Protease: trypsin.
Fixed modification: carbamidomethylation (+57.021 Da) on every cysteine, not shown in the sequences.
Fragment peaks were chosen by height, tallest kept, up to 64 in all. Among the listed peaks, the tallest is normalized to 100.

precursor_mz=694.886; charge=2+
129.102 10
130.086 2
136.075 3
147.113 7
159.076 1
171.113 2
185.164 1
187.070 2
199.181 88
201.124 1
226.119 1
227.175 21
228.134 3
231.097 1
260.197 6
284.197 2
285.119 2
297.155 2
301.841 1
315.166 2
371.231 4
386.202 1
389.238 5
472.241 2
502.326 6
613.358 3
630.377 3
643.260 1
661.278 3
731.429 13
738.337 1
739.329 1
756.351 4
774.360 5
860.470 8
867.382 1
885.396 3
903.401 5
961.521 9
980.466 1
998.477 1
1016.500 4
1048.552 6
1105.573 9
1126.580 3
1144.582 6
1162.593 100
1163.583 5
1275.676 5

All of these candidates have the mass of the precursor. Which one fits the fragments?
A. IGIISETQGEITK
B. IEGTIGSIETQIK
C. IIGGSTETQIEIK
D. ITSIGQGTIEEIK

IIGGSTETQIEIK, choice C. How many b and y ions does each candidate match? 6 for A, 4 for B, 14 for C and 4 for D.

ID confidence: 0.99
Labelled peaks: y1-H2O 129.102; y1-NH3 130.086; y1 147.113; int IG 171.113; a2 199.181; b2 227.175; int IGG 228.134; int TE 231.097; y2 260.197; b3 284.197; int IGGS 315.166; y3-H2O 371.231; y3 389.238; int ETQI 472.241; y4 502.326; y5-NH3 613.358; y5 630.377; y6 731.429; y7 860.470; y8 961.521; y9 1048.552; y10 1105.573; y11-H2O 1144.582; y11 1162.593; y12 1275.676